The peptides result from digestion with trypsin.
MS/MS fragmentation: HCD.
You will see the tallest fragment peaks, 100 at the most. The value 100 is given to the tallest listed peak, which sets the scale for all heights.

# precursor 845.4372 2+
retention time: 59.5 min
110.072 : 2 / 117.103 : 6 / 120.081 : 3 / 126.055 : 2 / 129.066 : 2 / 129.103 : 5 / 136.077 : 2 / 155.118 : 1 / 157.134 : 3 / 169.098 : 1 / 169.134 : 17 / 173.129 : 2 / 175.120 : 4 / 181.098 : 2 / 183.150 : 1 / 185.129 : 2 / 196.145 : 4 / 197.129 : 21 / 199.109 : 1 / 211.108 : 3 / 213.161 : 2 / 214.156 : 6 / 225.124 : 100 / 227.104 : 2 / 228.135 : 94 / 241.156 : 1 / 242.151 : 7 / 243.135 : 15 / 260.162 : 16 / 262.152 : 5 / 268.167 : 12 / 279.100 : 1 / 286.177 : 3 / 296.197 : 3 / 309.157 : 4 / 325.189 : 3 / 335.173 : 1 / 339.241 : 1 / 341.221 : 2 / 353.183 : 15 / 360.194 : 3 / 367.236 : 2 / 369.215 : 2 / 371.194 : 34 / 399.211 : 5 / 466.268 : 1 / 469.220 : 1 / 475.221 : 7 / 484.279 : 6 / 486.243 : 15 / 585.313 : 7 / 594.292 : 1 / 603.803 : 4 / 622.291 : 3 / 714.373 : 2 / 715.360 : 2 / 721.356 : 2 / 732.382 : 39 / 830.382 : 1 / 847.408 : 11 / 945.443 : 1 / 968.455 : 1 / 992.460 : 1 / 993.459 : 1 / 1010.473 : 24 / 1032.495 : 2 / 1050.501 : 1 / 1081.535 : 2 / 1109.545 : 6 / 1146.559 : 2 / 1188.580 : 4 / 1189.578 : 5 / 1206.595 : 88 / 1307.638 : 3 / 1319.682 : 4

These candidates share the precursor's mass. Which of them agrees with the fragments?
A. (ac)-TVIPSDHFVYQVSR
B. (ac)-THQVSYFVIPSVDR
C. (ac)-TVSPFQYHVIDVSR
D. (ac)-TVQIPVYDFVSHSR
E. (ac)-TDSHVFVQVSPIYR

Choice D ((ac)-TVQIPVYDFVSHSR). b and y ion matches: 3 for A, 1 for B, 3 for C, 15 for D and 1 for E.

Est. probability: 99%
Ions assigned: immonium H = 110.07; immonium F = 120.08; immonium Y = 136.08; int(PV-CO) = 169.13; y1 = 175.12; int(PV) = 197.13; int(QI-CO) = 214.16; b2-H2O = 225.12; int(VQ) = 228.14; int(QI) = 242.15; b2 = 243.14; y2 = 262.15; int(YD) = 279.10; int(VQI) = 341.22; b3-H2O = 353.18; int(PVY) = 360.19; b3 = 371.19; y3 = 399.21; b4-H2O = 466.27; y4-NH3 = 469.22; int(PVYD) = 475.22; b4 = 484.28; y4 = 486.24; y5 = 585.31; y10++ = 603.80; int(PVYDF) = 622.29; y6-H2O = 714.37; y6-NH3 = 715.36; int(PVYDFV) = 721.36; y6 = 732.38; y7-NH3 = 830.38; y7 = 847.41; y8-H2O = 992.46; y8-H2O M+1 = 993.46; y8 = 1010.47; y9 = 1109.55; y10-H2O = 1188.58; y10-NH3 = 1189.58; y10 = 1206.60; y11 = 1319.68